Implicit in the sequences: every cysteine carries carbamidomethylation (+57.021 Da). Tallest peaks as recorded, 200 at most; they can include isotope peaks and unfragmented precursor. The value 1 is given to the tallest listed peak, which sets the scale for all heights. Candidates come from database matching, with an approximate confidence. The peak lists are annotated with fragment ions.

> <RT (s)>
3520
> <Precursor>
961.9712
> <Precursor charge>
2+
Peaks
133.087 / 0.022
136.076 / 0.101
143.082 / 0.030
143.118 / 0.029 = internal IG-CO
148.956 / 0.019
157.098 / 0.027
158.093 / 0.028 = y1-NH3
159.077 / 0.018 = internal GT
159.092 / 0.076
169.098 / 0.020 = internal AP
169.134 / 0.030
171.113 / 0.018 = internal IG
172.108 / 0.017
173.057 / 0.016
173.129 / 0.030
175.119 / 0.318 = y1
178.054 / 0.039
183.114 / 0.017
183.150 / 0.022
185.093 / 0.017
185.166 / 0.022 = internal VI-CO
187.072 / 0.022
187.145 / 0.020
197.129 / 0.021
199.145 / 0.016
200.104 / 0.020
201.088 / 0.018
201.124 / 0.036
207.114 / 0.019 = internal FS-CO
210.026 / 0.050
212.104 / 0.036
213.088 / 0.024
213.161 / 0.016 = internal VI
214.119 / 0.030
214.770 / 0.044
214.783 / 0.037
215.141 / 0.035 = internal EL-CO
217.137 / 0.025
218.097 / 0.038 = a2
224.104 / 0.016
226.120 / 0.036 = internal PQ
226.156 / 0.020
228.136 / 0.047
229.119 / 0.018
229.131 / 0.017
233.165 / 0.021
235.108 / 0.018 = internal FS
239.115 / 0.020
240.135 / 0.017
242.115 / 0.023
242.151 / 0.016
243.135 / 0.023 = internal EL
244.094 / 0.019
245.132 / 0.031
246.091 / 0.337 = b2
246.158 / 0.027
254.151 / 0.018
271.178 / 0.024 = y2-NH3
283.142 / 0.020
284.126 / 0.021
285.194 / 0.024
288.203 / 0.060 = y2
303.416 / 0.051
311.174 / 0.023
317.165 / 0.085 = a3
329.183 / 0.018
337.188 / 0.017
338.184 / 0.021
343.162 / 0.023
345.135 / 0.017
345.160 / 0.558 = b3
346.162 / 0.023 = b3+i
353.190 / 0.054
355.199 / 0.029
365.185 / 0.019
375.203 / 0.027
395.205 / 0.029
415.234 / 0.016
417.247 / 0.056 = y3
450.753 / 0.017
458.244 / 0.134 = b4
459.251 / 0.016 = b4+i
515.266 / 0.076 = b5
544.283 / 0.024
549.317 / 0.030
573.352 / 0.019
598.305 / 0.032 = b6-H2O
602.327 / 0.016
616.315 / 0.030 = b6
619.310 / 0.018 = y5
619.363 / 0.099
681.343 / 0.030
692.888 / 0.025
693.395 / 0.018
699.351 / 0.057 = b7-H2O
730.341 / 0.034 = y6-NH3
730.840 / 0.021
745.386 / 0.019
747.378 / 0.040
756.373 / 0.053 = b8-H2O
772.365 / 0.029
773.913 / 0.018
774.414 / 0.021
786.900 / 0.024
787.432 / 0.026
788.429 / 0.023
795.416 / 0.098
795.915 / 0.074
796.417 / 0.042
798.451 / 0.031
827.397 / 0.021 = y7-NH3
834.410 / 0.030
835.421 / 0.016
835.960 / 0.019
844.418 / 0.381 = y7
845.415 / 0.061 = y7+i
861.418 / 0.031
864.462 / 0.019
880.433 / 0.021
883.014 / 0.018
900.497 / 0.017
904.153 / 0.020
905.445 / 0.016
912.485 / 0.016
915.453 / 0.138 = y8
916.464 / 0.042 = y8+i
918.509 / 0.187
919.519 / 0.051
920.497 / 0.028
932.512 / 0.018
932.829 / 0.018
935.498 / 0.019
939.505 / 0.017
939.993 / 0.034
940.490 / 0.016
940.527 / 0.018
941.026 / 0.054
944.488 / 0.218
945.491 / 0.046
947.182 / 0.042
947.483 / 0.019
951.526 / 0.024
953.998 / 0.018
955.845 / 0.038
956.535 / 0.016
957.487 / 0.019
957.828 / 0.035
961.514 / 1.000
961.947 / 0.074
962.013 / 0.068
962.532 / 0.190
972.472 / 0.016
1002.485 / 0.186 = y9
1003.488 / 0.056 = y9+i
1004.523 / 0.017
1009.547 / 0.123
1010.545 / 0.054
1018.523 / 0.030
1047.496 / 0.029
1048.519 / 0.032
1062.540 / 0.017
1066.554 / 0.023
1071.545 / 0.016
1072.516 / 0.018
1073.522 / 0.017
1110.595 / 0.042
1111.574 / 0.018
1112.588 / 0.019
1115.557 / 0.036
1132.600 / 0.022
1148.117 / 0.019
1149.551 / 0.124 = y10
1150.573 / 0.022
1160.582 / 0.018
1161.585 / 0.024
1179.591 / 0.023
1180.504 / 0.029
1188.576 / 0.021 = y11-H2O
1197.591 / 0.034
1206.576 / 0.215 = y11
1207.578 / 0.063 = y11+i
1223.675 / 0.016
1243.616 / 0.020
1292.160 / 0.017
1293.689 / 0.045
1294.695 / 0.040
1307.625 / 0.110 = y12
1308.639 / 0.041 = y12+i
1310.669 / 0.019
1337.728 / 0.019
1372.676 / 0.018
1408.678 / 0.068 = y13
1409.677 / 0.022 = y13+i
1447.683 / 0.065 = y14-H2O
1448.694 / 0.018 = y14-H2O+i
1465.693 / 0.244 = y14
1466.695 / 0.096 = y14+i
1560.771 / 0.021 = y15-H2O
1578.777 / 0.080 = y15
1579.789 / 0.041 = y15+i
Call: [Carbamyl]-AMVIGTTGFSAPQSDELR - strong, 90%
Mods: carbamylation on the N-terminus; Molecular formula: C81H131N23O29S; Calculated mass: 1921.9204 Da; Source protein: 4-hydroxy-tetrahydrodipicolinate reductase (dapB, A0A0S4KP47); Organism: Candidatus Nitrospira

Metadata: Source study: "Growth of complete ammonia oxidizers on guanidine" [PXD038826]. Species of origin: Candidatus Nitrospira inopinata. Enzyme: trypsin. Run on Q Exactive HF, fragmented with HCD.